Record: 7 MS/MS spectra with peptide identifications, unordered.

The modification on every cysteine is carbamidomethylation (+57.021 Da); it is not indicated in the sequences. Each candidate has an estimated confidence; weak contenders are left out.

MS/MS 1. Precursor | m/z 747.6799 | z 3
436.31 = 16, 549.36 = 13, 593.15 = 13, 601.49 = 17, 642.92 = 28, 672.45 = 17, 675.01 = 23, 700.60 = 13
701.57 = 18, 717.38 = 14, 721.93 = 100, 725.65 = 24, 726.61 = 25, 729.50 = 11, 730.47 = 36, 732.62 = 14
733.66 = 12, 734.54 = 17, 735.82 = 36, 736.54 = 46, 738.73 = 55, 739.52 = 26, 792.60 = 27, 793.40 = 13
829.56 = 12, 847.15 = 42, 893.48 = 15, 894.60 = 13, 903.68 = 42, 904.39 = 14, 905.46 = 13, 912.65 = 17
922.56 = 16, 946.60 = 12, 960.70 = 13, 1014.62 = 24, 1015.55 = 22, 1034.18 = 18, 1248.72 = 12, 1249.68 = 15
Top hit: AM(+15.99)LSGPGQFAENETNEINFR
Estimated confidence: 0.90
Elemental formula: C95H145N27O34S
Bonds covered: 6 of 19
What each peak is: {"436.31": "y3", "549.36": "y4", "601.49": "b12-H2O++", "675.01": "b13++", "725.65": "b14++", "792.60": "y6", "847.15": "b16++", "893.48": "y7", "903.68": "b17++", "946.60": "y17-H2O++", "960.70": "b18++", "1034.18": "b19++"}

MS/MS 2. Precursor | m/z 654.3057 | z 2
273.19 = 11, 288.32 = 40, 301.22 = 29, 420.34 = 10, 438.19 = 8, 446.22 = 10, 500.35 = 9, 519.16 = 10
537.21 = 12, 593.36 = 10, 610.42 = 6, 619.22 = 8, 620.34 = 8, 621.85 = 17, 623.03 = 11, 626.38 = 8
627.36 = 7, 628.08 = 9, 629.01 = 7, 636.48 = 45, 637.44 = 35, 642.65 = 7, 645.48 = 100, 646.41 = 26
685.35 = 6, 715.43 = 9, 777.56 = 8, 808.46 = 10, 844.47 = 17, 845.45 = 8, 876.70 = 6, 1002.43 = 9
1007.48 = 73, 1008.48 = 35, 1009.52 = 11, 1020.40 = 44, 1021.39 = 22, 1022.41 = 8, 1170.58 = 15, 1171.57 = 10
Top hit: HYYETNPDLR
Estimated confidence: 0.99
Elemental formula: C58H82N16O19
Bonds covered: 6 of 9
What each peak is: {"273.19": "a2", "288.32": "y2", "301.22": "b2", "446.22": "b3-H2O", "500.35": "y4", "593.36": "b4", "645.48": "precursor-H2O++", "715.43": "y6", "808.46": "b6", "844.47": "y7", "845.45": "y7 isotope", "1002.43": "b8-H2O", "1007.48": "y8", "1008.48": "y8 isotope", "1020.40": "b8", "1021.39": "b8 isotope", "1170.58": "y9", "1171.57": "y9 isotope"}

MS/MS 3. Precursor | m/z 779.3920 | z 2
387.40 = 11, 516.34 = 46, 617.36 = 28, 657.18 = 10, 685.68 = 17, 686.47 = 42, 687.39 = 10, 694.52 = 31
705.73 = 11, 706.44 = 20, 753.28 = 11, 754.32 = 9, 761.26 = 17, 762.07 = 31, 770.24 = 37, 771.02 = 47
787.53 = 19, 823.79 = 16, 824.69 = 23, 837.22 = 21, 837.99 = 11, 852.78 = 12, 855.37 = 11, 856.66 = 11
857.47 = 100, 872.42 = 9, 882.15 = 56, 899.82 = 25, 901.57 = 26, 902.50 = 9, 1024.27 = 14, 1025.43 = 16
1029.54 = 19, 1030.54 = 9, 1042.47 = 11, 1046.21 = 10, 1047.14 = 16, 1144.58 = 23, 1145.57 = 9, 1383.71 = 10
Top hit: GLNEDQNTGIEIVR
Estimated confidence: 0.90
Elemental formula: C64H108N20O25
Bonds covered: 9 of 13
What each peak is: {"387.40": "y3", "516.34": "y4", "657.18": "b6", "686.47": "y6", "687.39": "y6 isotope", "694.52": "y12++", "753.28": "b7-H2O", "770.24": "precursor-H2O++", "787.53": "y7", "855.37": "b8-NH3", "872.42": "b8", "901.57": "y8", "902.50": "y8 isotope", "1025.43": "b10-NH3", "1029.54": "y9", "1030.54": "y9 isotope", "1042.47": "b10", "1144.58": "y10", "1145.57": "y10 isotope", "1383.71": "b13"}

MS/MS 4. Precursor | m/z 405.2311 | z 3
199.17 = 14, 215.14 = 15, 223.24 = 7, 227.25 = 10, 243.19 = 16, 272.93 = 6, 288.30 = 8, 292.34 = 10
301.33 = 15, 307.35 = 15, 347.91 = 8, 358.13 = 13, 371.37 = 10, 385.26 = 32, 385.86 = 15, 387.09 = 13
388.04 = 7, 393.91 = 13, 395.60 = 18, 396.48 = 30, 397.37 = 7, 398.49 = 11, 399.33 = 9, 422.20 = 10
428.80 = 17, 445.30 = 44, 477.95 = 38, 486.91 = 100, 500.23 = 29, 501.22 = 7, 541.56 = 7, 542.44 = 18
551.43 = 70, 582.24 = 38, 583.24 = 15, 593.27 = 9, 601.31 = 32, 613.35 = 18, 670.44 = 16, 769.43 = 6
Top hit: ELQELGANVKL
Estimated confidence: 0.99
Elemental formula: C53H92N14O18
Bonds covered: 7 of 10
Protein match: Peroxisomal carnitine O-octanoyltransferase (CGI_10017815, K1QDL5)
What each peak is: {"215.14": "a2", "243.19": "b2", "272.93": "y5++", "301.33": "y6++", "307.35": "b5++", "371.37": "b7++", "422.20": "y8++", "477.95": "b9++", "500.23": "b4", "501.22": "b4 isotope", "601.31": "y6", "613.35": "b5", "670.44": "b6"}

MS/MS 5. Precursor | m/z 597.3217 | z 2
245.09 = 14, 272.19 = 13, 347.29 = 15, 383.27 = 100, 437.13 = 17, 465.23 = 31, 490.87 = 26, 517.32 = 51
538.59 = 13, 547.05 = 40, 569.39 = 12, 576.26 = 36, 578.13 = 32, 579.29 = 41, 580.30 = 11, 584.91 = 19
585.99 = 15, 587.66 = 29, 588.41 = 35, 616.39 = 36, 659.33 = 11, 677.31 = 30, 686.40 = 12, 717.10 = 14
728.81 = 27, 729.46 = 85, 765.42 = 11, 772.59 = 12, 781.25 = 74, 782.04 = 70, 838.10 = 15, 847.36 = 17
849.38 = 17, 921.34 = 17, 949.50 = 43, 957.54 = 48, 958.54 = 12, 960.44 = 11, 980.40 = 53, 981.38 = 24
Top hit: DEGYLVGILSK
Estimated confidence: 0.99
Elemental formula: C54H88N12O18
Bonds covered: 6 of 10
Protein match: Cytochrome b5 domain-containing protein 1 (CGI_10023288, K1QRF3)
What each peak is: {"245.09": "b2", "347.29": "y3", "437.13": "a4", "465.23": "b4", "517.32": "y5", "578.13": "b5", "588.41": "precursor-H2O++", "616.39": "y6", "659.33": "b6-H2O", "677.31": "b6", "729.46": "y7", "847.36": "b8", "949.50": "y9", "960.44": "b9"}

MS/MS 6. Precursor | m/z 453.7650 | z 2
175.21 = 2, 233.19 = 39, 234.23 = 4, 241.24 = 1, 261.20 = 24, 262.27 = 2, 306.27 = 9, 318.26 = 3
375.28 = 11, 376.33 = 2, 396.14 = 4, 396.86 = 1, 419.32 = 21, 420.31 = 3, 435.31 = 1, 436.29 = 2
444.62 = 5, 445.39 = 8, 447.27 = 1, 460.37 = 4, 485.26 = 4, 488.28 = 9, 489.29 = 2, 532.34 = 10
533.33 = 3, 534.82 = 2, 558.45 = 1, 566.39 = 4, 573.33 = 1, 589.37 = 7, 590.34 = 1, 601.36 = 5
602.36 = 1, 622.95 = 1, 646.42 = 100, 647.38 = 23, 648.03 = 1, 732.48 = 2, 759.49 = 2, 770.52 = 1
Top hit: FINILMR
Estimated confidence: 0.99
Elemental formula: C42H71N11O9S
Bonds covered: 6 of 6
What each peak is: {"175.21": "y1", "233.19": "a2", "261.20": "b2", "306.27": "y2", "375.28": "b3", "376.33": "b3 isotope", "419.32": "y3", "420.31": "y3 isotope", "460.37": "a4", "488.28": "b4", "489.29": "b4 isotope", "532.34": "y4", "533.33": "y4 isotope", "601.36": "b5", "602.36": "b5 isotope", "646.42": "y5", "647.38": "y5 isotope", "732.48": "b6", "759.49": "y6"}

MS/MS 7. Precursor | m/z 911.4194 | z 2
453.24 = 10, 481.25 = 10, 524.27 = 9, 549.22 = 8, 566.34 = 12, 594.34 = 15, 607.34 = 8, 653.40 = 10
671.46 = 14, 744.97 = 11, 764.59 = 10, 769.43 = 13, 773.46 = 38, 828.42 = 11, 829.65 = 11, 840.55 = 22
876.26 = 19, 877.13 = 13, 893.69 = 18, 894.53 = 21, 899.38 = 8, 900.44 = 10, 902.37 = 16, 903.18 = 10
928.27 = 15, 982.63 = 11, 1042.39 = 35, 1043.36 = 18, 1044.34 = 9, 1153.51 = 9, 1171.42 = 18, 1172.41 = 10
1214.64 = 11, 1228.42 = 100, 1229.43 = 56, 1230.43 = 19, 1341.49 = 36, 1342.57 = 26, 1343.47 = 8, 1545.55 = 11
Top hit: YLGFLGENCDEYTLK
Estimated confidence: 0.99
Elemental formula: C82H120N18O27S
Bonds covered: 9 of 14
What each peak is: {"453.24": "a4", "481.25": "b4", "524.27": "y4", "566.34": "a5", "594.34": "b5", "653.40": "y5", "671.46": "y11++", "744.97": "y12++", "773.46": "y13++", "876.26": "b8-H2O", "877.13": "b8-H2O isotope", "902.37": "precursor-H2O++", "928.27": "y7", "1042.39": "y8", "1043.36": "y8 isotope", "1153.51": "y9-H2O", "1171.42": "y9", "1172.41": "y9 isotope", "1228.42": "y10", "1229.43": "y10 isotope", "1341.49": "y11", "1342.57": "y11 isotope", "1545.55": "y13 or b13-NH3"}

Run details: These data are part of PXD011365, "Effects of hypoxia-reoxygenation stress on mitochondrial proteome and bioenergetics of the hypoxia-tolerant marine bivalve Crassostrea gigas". The origin of the sample is Magallana gigas. Protein cleavage by trypsin. Fragment m/z values are accurate only to about 0.5.